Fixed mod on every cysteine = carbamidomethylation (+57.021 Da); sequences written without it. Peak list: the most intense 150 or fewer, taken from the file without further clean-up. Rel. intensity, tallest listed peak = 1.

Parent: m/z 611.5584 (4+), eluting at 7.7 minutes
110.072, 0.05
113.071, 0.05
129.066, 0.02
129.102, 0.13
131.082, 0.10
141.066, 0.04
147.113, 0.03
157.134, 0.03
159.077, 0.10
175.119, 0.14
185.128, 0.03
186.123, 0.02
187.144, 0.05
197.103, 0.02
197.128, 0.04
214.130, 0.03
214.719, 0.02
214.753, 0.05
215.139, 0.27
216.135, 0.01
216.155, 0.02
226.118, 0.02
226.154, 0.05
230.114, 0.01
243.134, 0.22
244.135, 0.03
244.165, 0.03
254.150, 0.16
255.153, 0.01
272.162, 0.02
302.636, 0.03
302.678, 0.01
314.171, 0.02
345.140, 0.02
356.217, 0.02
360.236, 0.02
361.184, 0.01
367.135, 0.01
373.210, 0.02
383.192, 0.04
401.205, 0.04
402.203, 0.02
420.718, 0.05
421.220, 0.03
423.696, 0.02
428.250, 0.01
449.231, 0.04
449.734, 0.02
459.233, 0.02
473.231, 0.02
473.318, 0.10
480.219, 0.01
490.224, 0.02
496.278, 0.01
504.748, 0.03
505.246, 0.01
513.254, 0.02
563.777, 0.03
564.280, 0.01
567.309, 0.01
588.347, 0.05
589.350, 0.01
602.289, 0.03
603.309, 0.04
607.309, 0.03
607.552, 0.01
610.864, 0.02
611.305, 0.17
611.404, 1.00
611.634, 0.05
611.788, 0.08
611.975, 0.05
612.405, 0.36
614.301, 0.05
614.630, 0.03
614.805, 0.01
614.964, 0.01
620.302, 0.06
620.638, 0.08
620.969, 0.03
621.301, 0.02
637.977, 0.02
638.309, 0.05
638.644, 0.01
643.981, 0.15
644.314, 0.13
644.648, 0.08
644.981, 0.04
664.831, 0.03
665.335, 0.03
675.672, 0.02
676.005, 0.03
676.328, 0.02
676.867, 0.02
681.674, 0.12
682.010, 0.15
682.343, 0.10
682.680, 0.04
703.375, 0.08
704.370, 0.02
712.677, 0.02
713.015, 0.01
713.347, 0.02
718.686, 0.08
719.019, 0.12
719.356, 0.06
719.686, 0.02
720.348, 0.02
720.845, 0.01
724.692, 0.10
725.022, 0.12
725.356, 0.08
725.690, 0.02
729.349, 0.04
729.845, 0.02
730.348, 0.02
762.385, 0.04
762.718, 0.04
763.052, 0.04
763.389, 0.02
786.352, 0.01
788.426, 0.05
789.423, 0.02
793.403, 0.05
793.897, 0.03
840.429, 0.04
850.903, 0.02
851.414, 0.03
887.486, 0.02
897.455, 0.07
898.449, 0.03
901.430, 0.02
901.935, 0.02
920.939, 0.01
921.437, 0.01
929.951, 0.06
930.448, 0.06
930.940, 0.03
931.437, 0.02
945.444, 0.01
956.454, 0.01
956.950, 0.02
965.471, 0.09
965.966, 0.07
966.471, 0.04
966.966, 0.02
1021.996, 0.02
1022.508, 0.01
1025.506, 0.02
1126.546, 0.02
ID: GTIEIAGTDKETTTQGHDDLGKR
Assignment confidence: very strong
Calculated mass: 2442.1987 Da
Share of listed intensity explained: 58%
Cleavages seen: 20 of 22
Source protein: Fructose-bisphosphate aldolase (LOC100825584, I1HUD0)
Position in protein: 107-129
Species: Brachypodium distachyon
Measured neutral mass: 2442.204 Da
Residues whose order the peaks leave open: G1-T2, G21-K22
Identified fragments: 215.139 TI internal; 243.134 IE internal; 254.150 b3-H2O; 682.010 y19+++ 13C; 643.981 y18+++; 175.119 y1; 644.314 y18+++ 13C; 681.674 y19+++; 725.022 y20+++ 13C; 159.077 b2; 131.082 a2; 473.318 y4; 682.343 y19+++ 13C2; 724.692 y20+++; 965.471 y18++; 620.638 y17+++ 13C; 644.648 y18+++ 13C2; 703.375 y6; 725.356 y20+++ 13C2; 897.455 y8; 965.966 y18++ 13C; 930.448 y17++ 13C; 929.951 y17++; 620.302 y17+++; 588.347 y5; 614.301 y11++; 187.144 TI-CO internal; 420.718 y7++; 110.072 immonium H; 793.403 y14++; 401.205 b4; 762.718 y21+++ 13C; 762.385 y21+++; 729.349 y13++; 383.192 b4-H2O; 644.981 y18+++ 13C3; 840.429 y7; 966.471 y18++ 13C2; 141.066 b2-H2O; 197.128 TI-H2O internal; 763.052 y21+++ 13C2; 449.231 y8++; 682.680 y19+++ 13C3; 665.335 y12++ 13C; 157.134 IA-CO internal; 563.777 y10++; 664.831 y12++; 244.135 IE internal 13C; 504.748 y9-NH3++; 421.220 y7++ 13C; 244.165 a3; 607.309 parent-NH3++++; 620.969 y17+++ 13C2; 185.128 IA internal; 850.903 y15++; 729.845 y13++ 13C; 725.690 y20+++ 13C3; 356.217 IEI internal; 272.162 b3; 1021.996 y19++; 449.734 y8++ 13C; 513.254 y9++; 901.935 y16++ 13C; 966.966 y18++ 13C3; 901.430 y16++; 763.389 y21+++ 13C3; 1025.506 y9; 956.950 y18-NH3++; 345.140 AGTD internal; 730.348 y13++ 13C2; 360.236 y3; 720.348 y13-H2O++; 186.123 GK internal; 129.066 AG internal; 373.210 a4; 1126.546 y10; 314.171 EIA internal; 621.301 y17+++ 13C3; 567.309 b6-H2O; 255.153 b3-H2O 13C; 496.278 b5-H2O; 230.114 TQ internal; 921.437 y17-H2O++ 13C; 614.805 y11++ 13C; 956.454 y18-H2O++; 564.280 y10++ 13C; 589.350 y5 13C; 505.246 y9-NH3++ 13C; 920.939 y17-H2O++; 720.845 y13-H2O++ 13C

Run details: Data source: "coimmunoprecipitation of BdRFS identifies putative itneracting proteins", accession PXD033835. The sample originates from Brachypodium distachyon. Sample details: material: leaf; health: healthy; extract: co-immunoprecipitation eluate, in-gel trypsin digest. Digestion: trypsin. Mass spectrometer Q Exactive HF, fragmentation HCD.